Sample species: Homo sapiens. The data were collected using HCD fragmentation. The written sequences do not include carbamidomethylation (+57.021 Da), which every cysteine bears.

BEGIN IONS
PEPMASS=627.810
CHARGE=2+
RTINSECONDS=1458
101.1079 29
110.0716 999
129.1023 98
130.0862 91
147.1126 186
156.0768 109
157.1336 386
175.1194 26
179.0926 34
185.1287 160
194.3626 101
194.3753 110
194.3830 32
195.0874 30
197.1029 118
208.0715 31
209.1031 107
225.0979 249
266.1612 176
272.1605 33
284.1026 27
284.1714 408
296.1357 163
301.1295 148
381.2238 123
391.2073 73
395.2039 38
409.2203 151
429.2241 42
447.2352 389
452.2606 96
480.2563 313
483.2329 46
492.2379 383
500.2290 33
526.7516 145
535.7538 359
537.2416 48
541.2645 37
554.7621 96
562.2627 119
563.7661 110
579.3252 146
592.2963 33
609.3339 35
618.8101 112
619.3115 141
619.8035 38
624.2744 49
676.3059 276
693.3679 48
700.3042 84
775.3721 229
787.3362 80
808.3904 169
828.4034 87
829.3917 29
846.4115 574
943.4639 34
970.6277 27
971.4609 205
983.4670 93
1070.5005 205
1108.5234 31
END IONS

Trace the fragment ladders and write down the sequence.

Converting the precursor at m/z 627.810 (2+) to neutral mass gives 1253.605 Da.

y series from the C-terminal end, starting value H2O + H+ (19.018):
y1 147.1126: +128.0948 = K
y2 284.1714: +137.0588 = H
y3 447.2352: +163.0638 = Y
y4 562.2627: +115.0275 = tentatively D
y5 676.3059: +114.0432 = N
y6 775.3721: +99.0662 = V
y7 846.4115: +71.0394 = A
y8 983.4670: +137.0555 = H
y9 1070.5005: +87.0335 = S
What is left from the last y ion to MH+: 184.11 = a gap consistent with A + L/I

b series, N-terminal residue first, counted from a proton (1.007):
b2 185.1287: +184.1214 = a gap consistent with A + L/I
b3 272.1605: +87.0318 = S
b4 409.2203: +137.0598 = H
b5 480.2563: +71.0360 = A
b6 579.3252: +99.0689 = V
b7 693.3679: +114.0427 = N
b8 808.3904: +115.0225 = tentatively D
b9 971.4609: +163.0705 = Y
b10 1108.5234: +137.0625 = H
From the last b ion to the whole peptide (MH+ - H2O): 128.08 = K

Partial sequence: [184.1214]SHAVN[115.0225]YHK.

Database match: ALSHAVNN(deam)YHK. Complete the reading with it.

- AL: calculated 184.121, observed 184.1214
- N(deam): calculated 115.027, observed 115.0225
The peptide's calculated mass is 1253.615 Da.

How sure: 90%
Annotated peaks: imm(K) = 101.1079, imm(H) = 110.0716, y(1)-H2O = 129.1023, y(1)-NH3 = 130.0862, y(1) = 147.1126, a(2) = 157.1336, b(2) = 185.1287, int SH-CO = 197.1029, int HA = 209.1031, int SH = 225.0979, y(2)-H2O = 266.1612, b(3) = 272.1605, y(2) = 284.1714, int SHA = 296.1357, int YH = 301.1295, a(4) = 381.2238, b(4)-H2O = 391.2073, int SHAV = 395.2039, b(4) = 409.2203, y(3)-H2O = 429.2241, y(3) = 447.2352, a(5) = 452.2606, b(5) = 480.2563, y(8)++ = 492.2379, y(9)-H2O++ = 526.7516, y(9)++ = 535.7538, b(10)++ = 554.7621, y(4) = 562.2627, b(6) = 579.3252, y(10)++ = 592.2963, precursor-H2O++ = 618.8101, precursor-H2O++ isotope = 619.3115, y(5) = 676.3059, b(7) = 693.3679, y(6) = 775.3721, b(8) = 808.3904, y(7)-NH3 = 829.3917, y(7) = 846.4115, a(9) = 943.4639, b(9) = 971.4609, y(8) = 983.4670, y(9) = 1070.5005, b(10) = 1108.5234